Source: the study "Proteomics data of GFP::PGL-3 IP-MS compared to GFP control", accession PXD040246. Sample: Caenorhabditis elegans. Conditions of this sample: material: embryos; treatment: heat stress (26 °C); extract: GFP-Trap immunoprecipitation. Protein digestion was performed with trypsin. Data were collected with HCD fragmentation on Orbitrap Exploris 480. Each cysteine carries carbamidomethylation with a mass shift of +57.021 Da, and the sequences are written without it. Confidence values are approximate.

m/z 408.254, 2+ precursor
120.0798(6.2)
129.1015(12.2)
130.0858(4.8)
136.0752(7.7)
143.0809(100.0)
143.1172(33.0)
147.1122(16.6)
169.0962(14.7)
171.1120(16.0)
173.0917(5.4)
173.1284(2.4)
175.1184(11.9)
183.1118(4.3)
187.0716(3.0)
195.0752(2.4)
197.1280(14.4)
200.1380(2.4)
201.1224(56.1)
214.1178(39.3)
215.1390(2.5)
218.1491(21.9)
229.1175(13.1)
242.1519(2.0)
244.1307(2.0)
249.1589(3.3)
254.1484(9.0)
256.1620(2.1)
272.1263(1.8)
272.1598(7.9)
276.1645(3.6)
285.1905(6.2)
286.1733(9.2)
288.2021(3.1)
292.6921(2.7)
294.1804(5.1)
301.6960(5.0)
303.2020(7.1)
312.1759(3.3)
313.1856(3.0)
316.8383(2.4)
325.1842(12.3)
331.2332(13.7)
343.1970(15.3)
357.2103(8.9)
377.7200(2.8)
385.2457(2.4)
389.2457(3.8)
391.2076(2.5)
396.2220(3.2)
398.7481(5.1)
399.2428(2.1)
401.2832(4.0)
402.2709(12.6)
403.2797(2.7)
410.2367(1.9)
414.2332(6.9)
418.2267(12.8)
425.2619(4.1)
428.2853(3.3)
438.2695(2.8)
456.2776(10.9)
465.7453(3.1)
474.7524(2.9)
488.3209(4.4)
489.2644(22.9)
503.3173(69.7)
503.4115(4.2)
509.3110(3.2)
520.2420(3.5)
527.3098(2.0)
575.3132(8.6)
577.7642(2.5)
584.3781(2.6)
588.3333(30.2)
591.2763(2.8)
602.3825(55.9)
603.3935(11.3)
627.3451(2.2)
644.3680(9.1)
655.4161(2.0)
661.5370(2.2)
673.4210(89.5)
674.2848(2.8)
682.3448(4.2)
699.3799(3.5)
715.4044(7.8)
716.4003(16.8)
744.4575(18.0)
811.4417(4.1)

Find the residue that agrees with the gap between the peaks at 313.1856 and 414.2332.
The match is threonine (T): gap 101.0476, residue mass 101.0477.

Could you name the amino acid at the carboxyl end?
Lysine, written K.

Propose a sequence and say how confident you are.
AAAVTALAK (firm, 99%)

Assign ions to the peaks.
| m/z | ion |
|---|---|
| 143.08 | b2 |
| 673.42 | y7 |
| 503.32 | y5 |
| 201.12 | y2-NH3 |
| 602.38 | y6 |
| 214.12 | b3 |
| 143.12 | internal-AV-CO |
| 218.15 | y2 |
| 744.46 | y8 |
| 147.11 | y1 |
| 171.11 | internal-AV |
| 343.20 | internal-AAVT |
| 331.23 | y3 |
| 402.27 | y4 |
| 129.10 | y1-H2O |
| 286.17 | internal-TAL |
| 254.15 | internal-AVT-H2O |
| 357.21 | internal-TALA |
| 272.16 | internal-AVT |
| 414.23 | b5 |
| 285.19 | a4 |
| 173.09 | internal-TA |
| 301.70 | y6 2+ |
| 130.09 | y1-NH3 |
| 396.22 | b5-H2O |
| 313.19 | b4 |
| 292.69 | y6-H2O 2+ |
| 584.38 | y6-H2O |
| 385.25 | y4-NH3 |
| 200.14 | y2-H2O |
| 399.24 | prec-H2O 2+ |
| 256.16 | internal-ALA |
| 655.42 | y7-H2O |